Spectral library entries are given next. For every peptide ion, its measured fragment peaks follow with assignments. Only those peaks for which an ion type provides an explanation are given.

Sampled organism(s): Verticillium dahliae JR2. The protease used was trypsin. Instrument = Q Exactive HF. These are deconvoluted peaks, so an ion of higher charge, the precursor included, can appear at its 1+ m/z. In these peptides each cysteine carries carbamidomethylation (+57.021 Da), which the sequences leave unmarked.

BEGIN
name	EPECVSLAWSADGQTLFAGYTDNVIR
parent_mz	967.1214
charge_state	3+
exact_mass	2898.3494
m/z | Abundance | annotation
---: | ---: | ---:
937.47 | 100 | y8+
1155.58 | 90 | y10+
1008.51 | 74 | y9+
1268.66 | 29 | y11+
1369.72 | 23 | y12+
501.32 | 19 | y4+
717.39 | 16 | y6+
886.39 | 15 | b8+
868.39 | 13 | b8-H2O+
880.45 | 13 | y7+
815.36 | 10 | b7+
1072.49 | 10 | b9+
797.35 | 9 | b7-H2O+
684.26 | 8 | b6-H2O+
498.16 | 8 | b4-H2O+
1613.68 | 8 | b15-H2O+
597.23 | 8 | b5-H2O+
616.34 | 8 | y5+
486.20 | 7 | internal-PECV
615.24 | 6 | b5+
338.14 | 5 | b3-H2O+
1054.47 | 5 | b9-H2O+
288.20 | 5 | y2+
215.14 | 4 | internal-TL
387.13 | 4 | internal-PEC
460.18 | 4 | internal-WSAD
920.44 | 3 | y8-NH3+
1137.56 | 3 | y10-H2O+
686.32 | 2 | internal-PECVSL
1159.51 | 2 | b10+
209.09 | 2 | b2-H2O+
387.27 | 2 | y3+
331.12 | 1 | internal-TDN
276.13 | 1 | internal-FAG
261.16 | 1 | internal-LF
290.08 | 1 | internal-EC
227.10 | 1 | b2+
301.11 | 1 | internal-DGQ
1554.80 | 1 | y14+
1497.78 | 1 | y13+
END
Confidence in the match: very strong

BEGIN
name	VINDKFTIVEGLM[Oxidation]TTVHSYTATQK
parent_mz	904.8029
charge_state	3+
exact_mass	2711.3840
m/z | Abundance | annotation
---: | ---: | ---:
935.45 | 100 | y8+
798.40 | 65 | y7+
1236.63 | 39 | y11+
931.52 | 36 | b8+
213.16 | 34 | b2+
717.39 | 33 | b6+
1135.56 | 32 | y10+
1034.53 | 30 | y9+
818.43 | 29 | b7+
376.22 | 25 | y3+
1553.77 | 25 | y14+
442.23 | 19 | b4+
1072.04 | 18 | y19++
711.37 | 18 | y6+
891.43 | 12 | y16++
468.23 | 11 | y8++
327.20 | 11 | b3+
1329.73 | 11 | b12+
1030.60 | 10 | b9+
1216.64 | 10 | b11+
358.17 | 10 | internal-NDK
998.51 | 10 | y18++
1319.65 | 10 | y12-CH4SO+
258.14 | 9 | y2-NH3+
833.41 | 8 | y15-NH3++
1383.66 | 8 | y12+
275.17 | 8 | y2+
1159.62 | 8 | b10+
841.91 | 8 | y15++
548.30 | 7 | y5+
230.11 | 7 | internal-TQ
343.16 | 6 | internal-IND
257.16 | 6 | y2-H2O+
859.43 | 6 | y16-CH4SO++
447.25 | 6 | y4+
END
Confidence in the match: very strong

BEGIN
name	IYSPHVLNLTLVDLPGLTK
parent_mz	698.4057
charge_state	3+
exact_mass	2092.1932
m/z | Abundance | annotation
---: | ---: | ---:
515.32 | 100 | y5+
743.43 | 60 | y7+
842.50 | 49 | y8+
1120.62 | 39 | b10-H2O+
628.40 | 35 | y6+
924.50 | 33 | b8+
955.58 | 32 | y9+
249.16 | 26 | a2+
1037.58 | 15 | b9+
268.17 | 13 | internal-LPG
187.14 | 11 | internal-LT-CO
183.15 | 11 | internal-LP-CO
1138.62 | 11 | b10+
1056.63 | 10 | y10+
277.16 | 10 | b2+
248.16 | 10 | y2+
369.21 | 10 | internal-PGLT
215.14 | 9 | internal-LT
211.14 | 9 | internal-LP
185.17 | 9 | internal-VL-CO
235.12 | 9 | internal-PH
155.08 | 8 | internal-PG
810.45 | 8 | b7+
201.12 | 7 | y4-NH3++
213.16 | 7 | internal-VL
147.11 | 7 | y1+
497.31 | 6 | y5-H2O+
598.29 | 6 | b5+
322.15 | 6 | internal-SPH
197.13 | 6 | internal-LT-H2O
1233.69 | 6 | b11-H2O+
229.12 | 6 | internal-DL
334.19 | 5 | internal-PHV
328.19 | 3 | internal-LVD
418.27 | 3 | y4+
364.18 | 3 | b3+
237.14 | 3 | internal-HV
185.09 | 3 | internal-SP
215.10 | 2 | internal-VD
421.22 | 2 | internal-SPHV
1251.70 | 2 | b11+
361.25 | 2 | y3+
907.46 | 2 | b8-NH3+
187.11 | 2 | internal-VD-CO
228.13 | 2 | internal-LN
171.11 | 2 | internal-GL
304.14 | 2 | internal-SPH-H2O
383.19 | 2 | internal-DLPG
230.15 | 2 | y2-H2O+
447.27 | 2 | internal-PHVL
1396.83 | 2 | y13+
725.42 | 2 | y7-H2O+
END
Confidence in the match: very strong

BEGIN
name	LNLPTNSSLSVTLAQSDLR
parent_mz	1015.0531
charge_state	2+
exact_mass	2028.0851
m/z | Abundance | annotation
---: | ---: | ---:
1089.59 | 100 | y10+
903.49 | 93 | y8+
228.13 | 93 | b2+
1202.67 | 58 | y11+
1688.87 | 56 | y16+
288.20 | 55 | y2+
689.36 | 50 | y6+
1289.70 | 40 | y12+
1376.74 | 30 | y13+
1002.54 | 28 | y9+
802.43 | 24 | y7+
313.15 | 21 | internal-PTN
618.32 | 19 | y5+
1490.76 | 16 | y14+
1591.80 | 14 | y15+
400.18 | 14 | internal-PTNS
175.12 | 8 | y1+
490.26 | 7 | y4+
295.14 | 7 | internal-PTN-H2O
341.22 | 7 | b3+
211.11 | 6 | b2-NH3+
199.11 | 6 | internal-PT
181.10 | 5 | internal-PT-H2O
901.48 | 5 | y17++
487.21 | 5 | internal-PTNSS
844.94 | 5 | y16++
END
Confidence in the match: very strong